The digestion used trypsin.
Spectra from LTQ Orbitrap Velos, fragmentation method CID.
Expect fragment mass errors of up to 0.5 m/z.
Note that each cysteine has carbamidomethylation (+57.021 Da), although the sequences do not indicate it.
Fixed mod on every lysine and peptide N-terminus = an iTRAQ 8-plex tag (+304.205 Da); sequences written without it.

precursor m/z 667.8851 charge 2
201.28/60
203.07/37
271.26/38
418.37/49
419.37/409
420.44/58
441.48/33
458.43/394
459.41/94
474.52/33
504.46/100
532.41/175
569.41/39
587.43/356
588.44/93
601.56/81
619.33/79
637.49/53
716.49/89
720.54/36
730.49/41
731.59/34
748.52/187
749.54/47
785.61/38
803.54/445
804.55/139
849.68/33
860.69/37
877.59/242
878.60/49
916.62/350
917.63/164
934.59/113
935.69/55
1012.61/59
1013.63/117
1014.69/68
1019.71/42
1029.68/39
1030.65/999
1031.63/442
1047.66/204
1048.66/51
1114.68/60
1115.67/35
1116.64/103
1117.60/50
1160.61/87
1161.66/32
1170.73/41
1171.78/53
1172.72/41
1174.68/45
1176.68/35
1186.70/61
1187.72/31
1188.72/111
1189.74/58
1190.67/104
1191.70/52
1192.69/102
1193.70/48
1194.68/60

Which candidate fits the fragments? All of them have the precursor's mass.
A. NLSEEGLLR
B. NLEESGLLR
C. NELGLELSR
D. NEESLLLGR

Candidate A.

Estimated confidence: 90%
Peak annotations: 271.26 = y(2)-NH3; 419.37 = b(1); 420.44 = b(1) isotope; 458.43 = y(4); 459.41 = y(4) isotope; 504.46 = a(2); 532.41 = b(2); 569.41 = y(5)-H2O; 587.43 = y(5); 588.44 = y(5) isotope; 601.56 = b(3)-H2O; 619.33 = b(3); 716.49 = y(6); 720.54 = a(4); 730.49 = b(4)-H2O; 748.52 = b(4); 749.54 = b(4) isotope; 785.61 = y(7)-H2O; 803.54 = y(7); 804.55 = y(7) isotope; 877.59 = b(5); 878.60 = b(5) isotope; 916.62 = y(8); 917.63 = y(8) isotope; 934.59 = b(6); 935.69 = b(6) isotope; 1019.71 = a(7); 1029.68 = b(7)-H2O; 1030.65 = b(7)-NH3; 1031.63 = b(7)-NH3 isotope; 1047.66 = b(7); 1048.66 = b(7) isotope; 1160.61 = b(8); 1161.66 = b(8) isotope